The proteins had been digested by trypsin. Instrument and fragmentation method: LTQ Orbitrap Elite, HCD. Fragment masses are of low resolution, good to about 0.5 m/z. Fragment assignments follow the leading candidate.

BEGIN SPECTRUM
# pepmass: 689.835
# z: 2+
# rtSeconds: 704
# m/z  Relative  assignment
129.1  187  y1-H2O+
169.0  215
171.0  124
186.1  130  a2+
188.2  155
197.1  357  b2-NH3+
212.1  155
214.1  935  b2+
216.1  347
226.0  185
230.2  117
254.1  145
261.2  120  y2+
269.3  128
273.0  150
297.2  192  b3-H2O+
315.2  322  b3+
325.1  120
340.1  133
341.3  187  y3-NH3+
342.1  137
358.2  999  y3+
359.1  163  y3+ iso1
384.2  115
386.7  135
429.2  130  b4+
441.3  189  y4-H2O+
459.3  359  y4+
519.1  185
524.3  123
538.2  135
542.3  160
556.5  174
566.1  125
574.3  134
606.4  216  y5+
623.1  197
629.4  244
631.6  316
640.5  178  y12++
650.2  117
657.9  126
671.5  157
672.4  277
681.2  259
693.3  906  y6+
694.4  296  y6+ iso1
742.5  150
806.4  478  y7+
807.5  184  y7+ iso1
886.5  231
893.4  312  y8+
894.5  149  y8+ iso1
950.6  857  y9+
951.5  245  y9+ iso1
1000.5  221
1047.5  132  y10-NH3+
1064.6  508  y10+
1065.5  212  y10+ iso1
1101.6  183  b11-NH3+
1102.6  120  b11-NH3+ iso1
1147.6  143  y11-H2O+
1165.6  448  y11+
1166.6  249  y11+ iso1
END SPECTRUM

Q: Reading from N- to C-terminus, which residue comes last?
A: K, that is, lysine.

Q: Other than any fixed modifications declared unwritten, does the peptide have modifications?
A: Reportable modification: yes; oxidation on M9.

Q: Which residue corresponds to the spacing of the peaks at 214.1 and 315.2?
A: Gap 101.1: threonine (T), residue mass 101.0.

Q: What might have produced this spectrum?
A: VNTNGSLSM(ox)TPNK
Reliability: confident

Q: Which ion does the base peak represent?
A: For m/z 358.2, the assignment is y3+: the last 3 residues (PNK), charge 1+.

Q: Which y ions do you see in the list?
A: y2, y3, y4, y5, y6, y7, y8, y9, y10, y11 and y12.

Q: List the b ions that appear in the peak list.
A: b2, b3 and b4.